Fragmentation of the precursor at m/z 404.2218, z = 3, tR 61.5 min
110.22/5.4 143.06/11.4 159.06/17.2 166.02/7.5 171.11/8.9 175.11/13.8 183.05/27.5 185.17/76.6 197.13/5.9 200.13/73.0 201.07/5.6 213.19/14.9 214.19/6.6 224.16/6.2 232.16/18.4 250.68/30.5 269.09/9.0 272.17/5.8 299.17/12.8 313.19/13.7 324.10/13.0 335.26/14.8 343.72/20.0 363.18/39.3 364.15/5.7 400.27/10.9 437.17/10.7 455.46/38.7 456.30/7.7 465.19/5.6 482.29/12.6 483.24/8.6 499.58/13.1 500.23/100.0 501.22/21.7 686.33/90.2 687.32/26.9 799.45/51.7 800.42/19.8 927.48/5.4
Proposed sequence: IVAQLWHMGR, high, 99%
PTMs: none
Chemical formula: C55H87N17O12S
Mass error: -0.4 ppm
Matched intensity: 66%
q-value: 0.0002
Order not fixed by the main ion series: I1-V2
Fragment assignments: imm. H (110.22), imm. W (159.06), y1 (175.11), a2 (185.17), b2 (213.19), y2 (232.16), y4^2+ (250.68), y5^2+ (343.72), y3 (363.18), y3 13C (364.15), y6^2+ (400.27), y8^2+ (499.58), y4 (500.23), y4 13C (501.22), y5 (686.33), y5 13C (687.32), y6 (799.45), y6 13C (800.42), y7 (927.48)

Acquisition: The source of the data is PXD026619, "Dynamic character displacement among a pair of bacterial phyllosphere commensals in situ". Species listed for the study: Rhizobium sp. Leaf68 and Sphingomonas sp. Leaf257. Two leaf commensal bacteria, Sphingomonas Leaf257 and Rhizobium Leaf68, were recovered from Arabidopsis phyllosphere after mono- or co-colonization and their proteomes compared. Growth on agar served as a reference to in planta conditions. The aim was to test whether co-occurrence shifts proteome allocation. The proteins were cleaved with trypsin. Acquired on Orbitrap Fusion with HCD. Expect fragment mass errors of up to 0.5 m/z.